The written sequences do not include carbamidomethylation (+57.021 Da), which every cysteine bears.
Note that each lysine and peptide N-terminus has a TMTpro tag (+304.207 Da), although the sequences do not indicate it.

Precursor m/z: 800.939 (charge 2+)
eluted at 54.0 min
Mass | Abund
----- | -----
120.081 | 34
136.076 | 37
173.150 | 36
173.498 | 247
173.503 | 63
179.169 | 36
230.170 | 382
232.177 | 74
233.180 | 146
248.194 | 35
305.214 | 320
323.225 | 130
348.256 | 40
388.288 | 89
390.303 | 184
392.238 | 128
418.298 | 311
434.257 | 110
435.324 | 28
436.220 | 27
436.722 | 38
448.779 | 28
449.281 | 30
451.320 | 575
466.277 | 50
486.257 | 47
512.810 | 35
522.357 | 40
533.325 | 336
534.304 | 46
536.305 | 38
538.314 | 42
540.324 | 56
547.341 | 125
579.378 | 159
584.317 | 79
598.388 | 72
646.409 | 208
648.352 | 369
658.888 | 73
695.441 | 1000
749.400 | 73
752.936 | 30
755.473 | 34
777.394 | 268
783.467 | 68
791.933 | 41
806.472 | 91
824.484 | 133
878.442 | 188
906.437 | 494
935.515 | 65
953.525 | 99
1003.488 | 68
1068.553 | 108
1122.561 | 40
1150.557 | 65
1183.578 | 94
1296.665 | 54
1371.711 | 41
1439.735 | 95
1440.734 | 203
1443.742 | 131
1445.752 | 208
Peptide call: IDDEEPFK (99%)
PTMs: only the fixed ones | Formula: C60[13C]14H115N11[15N]4O23 | Calculated mass: 1599.8641 Da | Source protein: Ankyrin-3 (Ank3, O70511) | Residues: 1939-1946 | Organism: Rattus norvegicus
Annotation:
451.320: y1
598.388: y2
695.441: y3
824.484: y4
953.525: y5
1068.553: y6
1183.578: y7
418.298: b1
533.325: b2
648.352: b3
777.394: b4
906.437: b5
1003.488: b6
1150.557: b7
806.472: y4-18
935.515: y5-18
390.303: a1
749.400: a4
878.442: a5
1122.561: a7
791.933: precursor-18(2+)
120.081: imm(F)
305.214: cleaved tag

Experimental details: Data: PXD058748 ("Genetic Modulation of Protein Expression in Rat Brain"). Organism of origin: Rattus norvegicus. Cleavage enzyme: trypsin. Instrument and fragmentation method: Orbitrap Fusion, HCD.